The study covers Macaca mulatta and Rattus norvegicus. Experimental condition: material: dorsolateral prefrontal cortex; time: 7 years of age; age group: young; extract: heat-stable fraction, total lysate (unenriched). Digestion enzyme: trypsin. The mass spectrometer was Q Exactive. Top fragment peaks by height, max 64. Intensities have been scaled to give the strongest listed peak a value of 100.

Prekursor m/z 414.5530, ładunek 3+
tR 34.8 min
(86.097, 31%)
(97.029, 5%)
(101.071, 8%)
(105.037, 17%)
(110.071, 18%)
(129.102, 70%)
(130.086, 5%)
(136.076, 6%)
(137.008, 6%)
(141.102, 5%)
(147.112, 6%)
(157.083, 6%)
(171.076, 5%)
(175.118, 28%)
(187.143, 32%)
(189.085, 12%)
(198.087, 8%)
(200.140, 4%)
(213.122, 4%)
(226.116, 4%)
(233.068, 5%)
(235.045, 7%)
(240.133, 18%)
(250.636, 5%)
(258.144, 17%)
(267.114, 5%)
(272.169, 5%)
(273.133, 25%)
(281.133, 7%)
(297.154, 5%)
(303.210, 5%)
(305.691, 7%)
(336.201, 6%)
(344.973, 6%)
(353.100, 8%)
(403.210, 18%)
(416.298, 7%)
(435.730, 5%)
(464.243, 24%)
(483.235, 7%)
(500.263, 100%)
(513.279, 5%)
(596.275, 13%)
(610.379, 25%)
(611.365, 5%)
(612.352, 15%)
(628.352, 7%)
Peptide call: QSVGGGQKPPMR
Reliability: 99%
PTMs: none
Precursor error: +2.0 ppm
Explained intensity: 36%
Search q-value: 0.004
Measured neutral mass: 1240.637 Da
Peaks accounted for:
| m/z | ion |
|---|---|
| 175.12 | y1 |
| 403.21 | y3 |
| 500.26 | y4 |
| 250.64 | y4++ |
| 628.35 | y5 |
| 435.73 | y8++ |
| 464.24 | y9++ |
| 483.24 | y4-NH3 |
| 198.09 | b2-H2O |
| 297.15 | b3-H2O |
| 596.28 | b7-H2O |
| 101.07 | a1 |